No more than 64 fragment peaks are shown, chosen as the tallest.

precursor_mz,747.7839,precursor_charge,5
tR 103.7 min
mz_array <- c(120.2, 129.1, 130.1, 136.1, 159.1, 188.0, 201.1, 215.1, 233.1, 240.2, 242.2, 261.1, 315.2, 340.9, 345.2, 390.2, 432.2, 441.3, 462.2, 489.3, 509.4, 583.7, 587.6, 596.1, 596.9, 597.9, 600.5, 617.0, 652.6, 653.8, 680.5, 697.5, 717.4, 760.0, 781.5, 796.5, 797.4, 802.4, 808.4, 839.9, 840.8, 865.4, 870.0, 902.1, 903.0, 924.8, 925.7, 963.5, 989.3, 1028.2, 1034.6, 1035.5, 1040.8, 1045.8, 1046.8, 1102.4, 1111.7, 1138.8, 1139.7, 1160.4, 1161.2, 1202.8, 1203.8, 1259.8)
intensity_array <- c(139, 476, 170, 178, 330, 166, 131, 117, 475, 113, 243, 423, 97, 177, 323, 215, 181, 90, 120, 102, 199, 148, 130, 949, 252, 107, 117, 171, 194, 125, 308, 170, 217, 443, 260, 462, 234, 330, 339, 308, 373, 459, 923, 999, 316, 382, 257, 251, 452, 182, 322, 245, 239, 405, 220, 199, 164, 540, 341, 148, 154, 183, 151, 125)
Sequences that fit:
#1 MEEVQKEASSVLQWLESKEEVLKAMDATLSPTK [0.99]
PTMs: none
Intensity explained: 43%
Protein match: Microtubule-actin cross-linking factor 1, isoforms 1/2/3/4 (Macf1, Q9QXZ0)
Residues: 4429-4461
Order not fixed by the main ion series: M1-E2, Q5-S9, S10-V11, S17-K23, M25-D26, A27-L29, P31-K33
Assigned peaks:
129.1 → y1-18
159.1 → imm. W
233.1 → a2
261.1 → b2
345.2 → y3
390.2 → b3
432.2 → y4
489.3 → b4
617.0 → y17(3+) or b5
697.5 → y19(3+)
717.4 → y7
802.4 → y21(3+)
839.9 → y22(3+)
902.1 → y24(3+)
924.8 → y17(2+)
963.5 → y9
989.3 → y18(2+)
1034.6 → y10
1035.5 → y10 isotope
1045.8 → y19(2+)
1102.4 → b10-17
1138.8 → y20(2+)
1202.8 → y21(2+)

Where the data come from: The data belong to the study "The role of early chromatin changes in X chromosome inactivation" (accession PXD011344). The specimen is from Mus musculus. Experimental condition: strain: TX1072 female embryonic stem cell line or derived clone; material: embryonic stem cell nuclear extract; extract: anti-FLAG immunoprecipitation, on-bead digest. For digestion, trypsin was used. The fragmentation method was HCD, and the measurements were made on Orbitrap Fusion. MS2 resolution: low (0.5 m/z tolerance).